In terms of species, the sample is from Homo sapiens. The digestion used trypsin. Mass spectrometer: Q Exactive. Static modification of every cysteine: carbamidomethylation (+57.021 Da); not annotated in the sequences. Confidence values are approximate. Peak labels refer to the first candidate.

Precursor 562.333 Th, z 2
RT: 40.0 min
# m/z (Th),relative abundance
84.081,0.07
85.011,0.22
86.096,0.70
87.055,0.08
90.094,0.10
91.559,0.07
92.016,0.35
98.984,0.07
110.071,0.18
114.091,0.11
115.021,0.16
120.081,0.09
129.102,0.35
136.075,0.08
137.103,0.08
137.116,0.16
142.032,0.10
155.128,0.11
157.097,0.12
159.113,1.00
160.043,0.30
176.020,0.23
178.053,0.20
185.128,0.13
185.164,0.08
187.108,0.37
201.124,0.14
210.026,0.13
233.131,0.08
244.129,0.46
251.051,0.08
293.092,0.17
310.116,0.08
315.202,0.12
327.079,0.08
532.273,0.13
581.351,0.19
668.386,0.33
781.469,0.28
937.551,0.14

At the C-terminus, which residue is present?
K (lysine).

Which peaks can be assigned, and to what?
86.096 is Imm-L/I, 129.102 is VG-CO internal, 136.075 is Imm-Y, 137.116 is y1-H2O, 155.128 is y1, 157.097 is VG internal, 159.113 is a2, 187.108 is b2, 201.124 is IS internal, 244.129 is b3, 581.351 is y4, 668.386 is y5, 781.469 is y6, 937.551 is y8

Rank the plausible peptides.
SVGVISPYR[+10.0083]K[+8.0142] (prob. 99%)

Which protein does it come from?
Helicase MOV-10 (MOV10, Q9HCE1), residues 826 to 835.

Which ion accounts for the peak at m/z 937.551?
m/z 937.551 is y8: the last 8 residues (GVISPYRK), charge 1+.